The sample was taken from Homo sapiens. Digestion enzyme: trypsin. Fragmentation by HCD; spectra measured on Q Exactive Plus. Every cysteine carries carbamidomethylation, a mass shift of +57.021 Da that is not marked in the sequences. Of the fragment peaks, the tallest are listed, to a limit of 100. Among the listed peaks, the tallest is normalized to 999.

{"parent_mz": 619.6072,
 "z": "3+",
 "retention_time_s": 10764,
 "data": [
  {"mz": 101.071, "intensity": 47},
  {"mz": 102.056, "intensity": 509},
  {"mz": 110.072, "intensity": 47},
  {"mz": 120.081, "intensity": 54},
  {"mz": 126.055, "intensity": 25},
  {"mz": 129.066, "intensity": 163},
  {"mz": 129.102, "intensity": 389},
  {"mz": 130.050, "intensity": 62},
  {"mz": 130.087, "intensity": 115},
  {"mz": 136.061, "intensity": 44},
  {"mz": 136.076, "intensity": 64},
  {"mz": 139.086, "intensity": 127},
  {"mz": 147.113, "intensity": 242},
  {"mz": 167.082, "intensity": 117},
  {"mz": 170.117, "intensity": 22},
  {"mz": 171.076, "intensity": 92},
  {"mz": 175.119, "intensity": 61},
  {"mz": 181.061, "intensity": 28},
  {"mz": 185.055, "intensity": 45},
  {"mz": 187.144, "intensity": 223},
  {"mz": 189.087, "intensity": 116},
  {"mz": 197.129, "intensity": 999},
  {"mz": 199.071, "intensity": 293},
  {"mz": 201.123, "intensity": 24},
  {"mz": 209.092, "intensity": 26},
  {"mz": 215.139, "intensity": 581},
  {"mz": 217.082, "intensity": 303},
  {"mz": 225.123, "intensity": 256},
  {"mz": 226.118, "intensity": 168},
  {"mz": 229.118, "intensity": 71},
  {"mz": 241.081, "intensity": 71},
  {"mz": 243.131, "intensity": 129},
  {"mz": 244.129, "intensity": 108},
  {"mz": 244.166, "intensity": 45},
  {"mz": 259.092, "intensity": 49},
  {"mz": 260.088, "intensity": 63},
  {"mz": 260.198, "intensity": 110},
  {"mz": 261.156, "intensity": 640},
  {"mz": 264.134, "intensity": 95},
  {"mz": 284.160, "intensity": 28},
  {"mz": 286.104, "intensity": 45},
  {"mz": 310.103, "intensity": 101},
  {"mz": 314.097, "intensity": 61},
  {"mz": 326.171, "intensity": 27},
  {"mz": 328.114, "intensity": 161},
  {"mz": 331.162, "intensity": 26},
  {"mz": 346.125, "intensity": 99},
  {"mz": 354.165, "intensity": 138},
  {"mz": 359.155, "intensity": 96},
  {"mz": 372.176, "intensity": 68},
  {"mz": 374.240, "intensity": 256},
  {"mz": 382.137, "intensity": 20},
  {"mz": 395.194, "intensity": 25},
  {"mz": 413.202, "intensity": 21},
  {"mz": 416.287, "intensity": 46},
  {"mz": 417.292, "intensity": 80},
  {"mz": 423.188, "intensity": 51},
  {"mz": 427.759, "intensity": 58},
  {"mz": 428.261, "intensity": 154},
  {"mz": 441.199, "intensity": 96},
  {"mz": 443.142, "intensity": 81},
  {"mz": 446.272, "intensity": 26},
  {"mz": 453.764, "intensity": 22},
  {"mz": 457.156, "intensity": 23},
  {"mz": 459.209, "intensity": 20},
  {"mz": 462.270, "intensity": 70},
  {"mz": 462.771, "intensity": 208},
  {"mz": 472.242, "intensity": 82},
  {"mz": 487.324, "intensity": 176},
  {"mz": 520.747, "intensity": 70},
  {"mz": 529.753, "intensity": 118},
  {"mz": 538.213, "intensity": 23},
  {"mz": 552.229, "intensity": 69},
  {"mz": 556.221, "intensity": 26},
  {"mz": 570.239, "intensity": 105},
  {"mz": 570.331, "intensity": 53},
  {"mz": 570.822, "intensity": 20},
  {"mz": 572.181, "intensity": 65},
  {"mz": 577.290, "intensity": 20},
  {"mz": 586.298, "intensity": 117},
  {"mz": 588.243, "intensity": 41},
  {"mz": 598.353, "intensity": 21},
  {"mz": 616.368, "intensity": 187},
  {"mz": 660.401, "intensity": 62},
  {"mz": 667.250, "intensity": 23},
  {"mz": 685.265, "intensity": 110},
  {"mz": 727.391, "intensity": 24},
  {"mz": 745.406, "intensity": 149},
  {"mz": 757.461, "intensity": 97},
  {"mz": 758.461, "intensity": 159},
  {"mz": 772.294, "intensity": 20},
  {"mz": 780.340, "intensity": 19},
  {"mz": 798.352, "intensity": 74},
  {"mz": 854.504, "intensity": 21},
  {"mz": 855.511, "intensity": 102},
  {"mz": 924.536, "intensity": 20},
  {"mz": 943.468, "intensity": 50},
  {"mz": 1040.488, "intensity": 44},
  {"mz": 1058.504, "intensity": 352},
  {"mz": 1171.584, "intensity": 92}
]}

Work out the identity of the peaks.
261.16 → y2+
215.14 → a2+
102.06 → a1+
129.10 → y1-H2O+
1058.50 → y9-H3PO4+
217.08 → int(ES)
199.07 → int(ES-H2O)
225.12 → b2-H2O+
374.24 → y3+
147.11 → y1+
616.37 → y5+
487.32 → y4+
328.11 → int(ESE-H2O)
745.41 → y6+
354.17 → b3-H2O+
243.13 → b2+
529.75 → y9-H3PO4++
586.30 → y10-H3PO4++
189.09 → int(ES-CO)
130.09 → y1-NH3+
244.13 → y2-NH3+
570.24 → b5-H2O+
346.13 → int(ESE)
441.20 → b4-H2O+
1171.58 → y10-H3PO4+
472.24 → y8-H3PO4++
798.35 → b7-H2O+
229.12 → int(ID)
241.08 → int(EE-H2O)
372.18 → b3+
943.47 → y8-H3PO4+
259.09 → int(EE)
244.17 → y4++
201.12 → int(ID-CO)
598.35 → y5-H2O+
459.21 → b4+

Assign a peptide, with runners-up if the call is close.
EIESEIDS(ph)EEELINK
Assignment confidence: 99%

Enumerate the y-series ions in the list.
y1, y2, y3, y4, y5 and y6.

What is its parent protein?
DNA replication licensing factor MCM6 (MCM6, Q14566), residues 755 to 769.

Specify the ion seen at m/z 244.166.
Peak m/z 244.166 -> y4++: the last 4 residues (LINK), charge 2+.